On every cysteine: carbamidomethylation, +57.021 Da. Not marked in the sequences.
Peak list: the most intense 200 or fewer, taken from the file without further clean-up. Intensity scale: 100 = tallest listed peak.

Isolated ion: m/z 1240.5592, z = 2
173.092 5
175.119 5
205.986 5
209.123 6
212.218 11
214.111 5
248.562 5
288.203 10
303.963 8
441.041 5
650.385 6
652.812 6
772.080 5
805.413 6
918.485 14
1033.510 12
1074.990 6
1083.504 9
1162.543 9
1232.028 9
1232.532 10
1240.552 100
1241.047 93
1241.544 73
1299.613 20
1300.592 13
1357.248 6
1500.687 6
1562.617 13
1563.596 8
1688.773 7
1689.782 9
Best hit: AEDQGQYTCKHEDLETSAELR, strong
Chemical formula: C101H158N30O41S
Calculated mass: 2479.0921 Da
Precursor error: +4.7 ppm
Backbone bonds with an ion: 8 of 20
Order not shown by the fragments: A1-Y7, T8-K10, E15-E19
Annotated peaks: 175.119 [y1], 288.203 [y2], 805.413 [y7], 918.485 [y8], 1033.510 [y9], 1162.543 [y10], 1299.613 [y11], 1688.773 [y14], 1562.617 [b13], 173.092 [a2], 1232.028 [p-NH3(2+)], 1240.552 [p(2+)], 1232.532 [p-NH3(2+) M+1], 1241.047 [p(2+) M+1], 1241.544 [p(2+) M+2], 1689.782 [y14 M+1]

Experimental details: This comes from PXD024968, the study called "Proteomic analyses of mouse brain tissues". This sample is of Mus musculus origin. Enzyme: trypsin. Setup: Q Exactive HF, HCD.